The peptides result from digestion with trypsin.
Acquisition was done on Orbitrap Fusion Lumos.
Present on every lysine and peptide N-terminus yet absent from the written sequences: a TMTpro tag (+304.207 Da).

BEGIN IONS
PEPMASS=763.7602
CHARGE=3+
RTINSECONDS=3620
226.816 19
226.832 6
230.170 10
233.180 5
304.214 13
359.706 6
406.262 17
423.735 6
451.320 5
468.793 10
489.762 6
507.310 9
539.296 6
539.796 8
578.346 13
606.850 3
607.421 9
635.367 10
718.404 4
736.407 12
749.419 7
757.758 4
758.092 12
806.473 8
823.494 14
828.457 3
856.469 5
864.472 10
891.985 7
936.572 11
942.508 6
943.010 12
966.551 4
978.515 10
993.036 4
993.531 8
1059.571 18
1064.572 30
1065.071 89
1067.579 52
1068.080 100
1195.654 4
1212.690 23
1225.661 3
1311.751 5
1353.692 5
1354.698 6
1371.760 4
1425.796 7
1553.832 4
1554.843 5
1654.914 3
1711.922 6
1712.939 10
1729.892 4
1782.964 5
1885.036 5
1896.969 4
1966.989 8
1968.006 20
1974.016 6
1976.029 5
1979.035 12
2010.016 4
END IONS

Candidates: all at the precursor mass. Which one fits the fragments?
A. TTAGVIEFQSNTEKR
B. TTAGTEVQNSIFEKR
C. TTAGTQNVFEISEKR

Which one? C, TTAGTQNVFEISEKR.

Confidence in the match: firm, 99%
Fragment matches: 304.214 y2++, 406.262 b1, 468.793 y5++, 507.310 b2, 578.346 b3, 606.850 y7++, 607.421 y2, 635.367 b4, 718.404 b5-H2O, 736.407 b5, 757.758 precursor-H2O+++, 758.092 precursor-NH3+++, 806.473 y4-NH3, 823.494 y4, 856.469 y12++, 864.472 b6, 891.985 y13++, 936.572 y5, 942.508 y14++, 943.010 y14++ M+1, 978.515 b7, 1059.571 b8-H2O, 1195.654 y7-NH3, 1212.690 y7, 1311.751 y8, 1353.692 b10, 1354.698 b10 M+1, 1425.796 y9, 1654.914 y11, 1711.922 y12, 1712.939 y12 M+1, 1782.964 y13